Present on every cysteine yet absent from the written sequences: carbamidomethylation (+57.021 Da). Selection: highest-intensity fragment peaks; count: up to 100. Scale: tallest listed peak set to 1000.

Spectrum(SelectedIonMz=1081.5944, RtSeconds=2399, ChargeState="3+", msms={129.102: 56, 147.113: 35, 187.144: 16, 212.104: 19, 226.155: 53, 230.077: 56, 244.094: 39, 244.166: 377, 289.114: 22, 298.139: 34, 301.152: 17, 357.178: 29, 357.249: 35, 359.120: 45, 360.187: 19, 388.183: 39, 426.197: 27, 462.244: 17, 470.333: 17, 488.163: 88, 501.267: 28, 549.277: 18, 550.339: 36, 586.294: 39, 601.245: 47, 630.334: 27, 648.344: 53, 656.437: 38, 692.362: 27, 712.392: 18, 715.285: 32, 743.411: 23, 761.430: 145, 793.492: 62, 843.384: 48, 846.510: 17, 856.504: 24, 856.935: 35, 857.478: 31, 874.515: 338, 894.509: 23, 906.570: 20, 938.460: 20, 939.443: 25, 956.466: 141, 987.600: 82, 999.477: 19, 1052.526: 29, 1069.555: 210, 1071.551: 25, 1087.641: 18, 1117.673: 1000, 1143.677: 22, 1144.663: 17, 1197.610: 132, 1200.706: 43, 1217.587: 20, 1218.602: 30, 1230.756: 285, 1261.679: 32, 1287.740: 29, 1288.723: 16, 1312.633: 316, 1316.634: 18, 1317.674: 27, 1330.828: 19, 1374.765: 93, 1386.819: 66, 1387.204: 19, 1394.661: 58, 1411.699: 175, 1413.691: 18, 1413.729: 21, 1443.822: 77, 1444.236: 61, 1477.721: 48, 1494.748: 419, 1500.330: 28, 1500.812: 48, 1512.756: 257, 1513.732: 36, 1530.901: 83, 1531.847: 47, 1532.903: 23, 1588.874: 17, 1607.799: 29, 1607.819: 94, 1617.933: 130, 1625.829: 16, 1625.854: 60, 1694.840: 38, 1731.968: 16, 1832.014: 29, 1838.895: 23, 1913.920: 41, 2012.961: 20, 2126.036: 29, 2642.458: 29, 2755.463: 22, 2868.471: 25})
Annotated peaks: 147.113: y1 | 244.166: y2 | 357.249: y3 | 470.333: y4 | 656.437: y6 | 793.492: y7 | 906.570: y8 | 1117.673: y10 | 1230.756: y11 | 1530.901: y15 | 1617.933: y16 | 1200.706: y23²⁺ | 230.077: b2 | 359.120: b3 | 488.163: b4 | 601.245: b5 | 715.285: b6 | 843.384: b7 | 956.466: b8 | 1069.555: b9 | 1197.610: b10 | 1312.633: b11 | 1411.699: b12 | 1512.756: b13 | 1625.829: b14 | 856.935: b15²⁺ | 1387.204: b26²⁺ | 129.102: y1-H2O | 226.155: y2-H2O | 550.339: y10-H2O²⁺ | 938.460: b8-H2O | 939.443: b8-NH3 | 1052.526: b9-NH3 | 1494.748: b13-H2O | 1607.819: b14-H2O | 1694.840: b15-H2O | 1838.895: b17-H2O | 212.104: int PN | 244.094: int QD | 289.114: int SSGG | 301.152: int SGGV | 357.178: int ELN | 462.244: int PNIH | 549.277: int PNIHS | 648.344: int PNIHSV
Possible identities:
1. NDEELNKLLQDVTISSGGVIPNIHSVLIPK, 99%
Modified residues: none
Explained intensity: 68%
Bonds covered: 23 of 29
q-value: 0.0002
From protein: Histone H2A (ACA1_364730, L8GLJ4)
Residues whose order the peaks leave open: N1-D2, S16-V19, P21-N22, S25-V26

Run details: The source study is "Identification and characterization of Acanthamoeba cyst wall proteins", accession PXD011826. Sample species: Acanthamoeba castellanii str. Neff. Protein cleavage by trypsin.